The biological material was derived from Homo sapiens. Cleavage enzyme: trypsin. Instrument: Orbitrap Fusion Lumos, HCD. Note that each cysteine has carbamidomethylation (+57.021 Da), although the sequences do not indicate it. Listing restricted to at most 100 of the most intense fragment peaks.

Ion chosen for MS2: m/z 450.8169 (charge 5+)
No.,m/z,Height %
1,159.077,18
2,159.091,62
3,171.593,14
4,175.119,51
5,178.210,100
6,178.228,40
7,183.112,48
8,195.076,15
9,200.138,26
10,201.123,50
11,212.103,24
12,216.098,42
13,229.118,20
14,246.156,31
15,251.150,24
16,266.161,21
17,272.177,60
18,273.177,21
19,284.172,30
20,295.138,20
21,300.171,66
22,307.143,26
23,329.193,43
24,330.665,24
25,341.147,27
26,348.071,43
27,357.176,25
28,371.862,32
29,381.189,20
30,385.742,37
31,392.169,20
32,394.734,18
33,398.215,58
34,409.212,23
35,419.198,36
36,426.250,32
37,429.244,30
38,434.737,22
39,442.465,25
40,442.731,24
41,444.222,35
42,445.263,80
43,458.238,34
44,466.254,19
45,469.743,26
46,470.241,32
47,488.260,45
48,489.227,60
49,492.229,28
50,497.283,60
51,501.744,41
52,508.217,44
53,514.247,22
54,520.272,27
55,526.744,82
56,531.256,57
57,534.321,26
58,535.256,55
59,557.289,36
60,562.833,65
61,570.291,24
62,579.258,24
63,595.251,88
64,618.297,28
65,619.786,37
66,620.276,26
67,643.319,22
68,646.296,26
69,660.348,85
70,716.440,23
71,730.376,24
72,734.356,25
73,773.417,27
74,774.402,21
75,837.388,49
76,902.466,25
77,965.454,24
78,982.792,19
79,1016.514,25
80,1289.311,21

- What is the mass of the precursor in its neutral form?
  2249.048 Da, from (m/z − 1.00728) × 5.

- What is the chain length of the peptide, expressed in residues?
  Its length is 19 residues.

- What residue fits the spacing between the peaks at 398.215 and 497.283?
  Gap of 99.068 observed, consistent with residue mass 99.068 for valine (V).

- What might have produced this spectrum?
  NPHAAK[GG]DSSDPNELYVNHK
How sure: 99%

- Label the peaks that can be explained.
  284.172 y2 +HK
398.215 y3 +N
497.283 y4 +V
660.348 y5 +Y
902.466 y7 +EL
1016.514 y8 +N
557.289 y9²⁺ +P
371.862 y9³⁺
212.103 b2 +NP
266.161 y2-H2O
381.189 y3-NH3
643.319 y5-NH3
442.731 y7-H2O²⁺
195.076 b2-NH3